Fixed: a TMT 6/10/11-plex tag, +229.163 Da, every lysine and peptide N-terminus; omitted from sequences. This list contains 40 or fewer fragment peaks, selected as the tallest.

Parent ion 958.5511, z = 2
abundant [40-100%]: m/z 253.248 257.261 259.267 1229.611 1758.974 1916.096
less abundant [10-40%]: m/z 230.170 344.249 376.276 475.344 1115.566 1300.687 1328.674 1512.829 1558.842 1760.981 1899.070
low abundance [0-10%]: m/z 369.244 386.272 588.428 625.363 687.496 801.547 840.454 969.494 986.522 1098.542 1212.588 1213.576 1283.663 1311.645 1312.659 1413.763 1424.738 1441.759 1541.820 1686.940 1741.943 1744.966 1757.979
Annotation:
376.276,y1
475.344,y2
588.428,y3
687.496,y4
801.547,y5
386.272,b1
986.522,b6
1115.566,b7
1229.611,b8
1328.674,b9
1441.759,b10
1512.829,y11-H2O
625.363,b3-NH3
840.454,b5-NH3
969.494,b6-NH3
1098.542,b7-NH3
1212.588,b8-NH3
1311.645,b9-NH3
1424.738,b10-NH3
1300.687,a9
1413.763,a10
1916.096,precursor
230.170,tag ion
1312.659,b9-NH3 M+1
Possible sequences:
#1 RQQSQEENVIVK (0.99)
Elemental formula: C76[13C]8H144N22[15N]2O26
Calculated monoisotopic mass: 1915.0893 Da
Explained intensity: 52%
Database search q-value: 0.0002
Neutral mass: 1915.088 Da
Residues the ladder does not order: Q2-E6

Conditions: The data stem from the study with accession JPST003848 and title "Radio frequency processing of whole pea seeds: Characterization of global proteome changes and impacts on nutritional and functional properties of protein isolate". The material is from Lathyrus oleraceus subsp. oleraceus. The sample: material: seed protein isolate. The protease used was trypsin. Mass spectrometer: Q Exactive.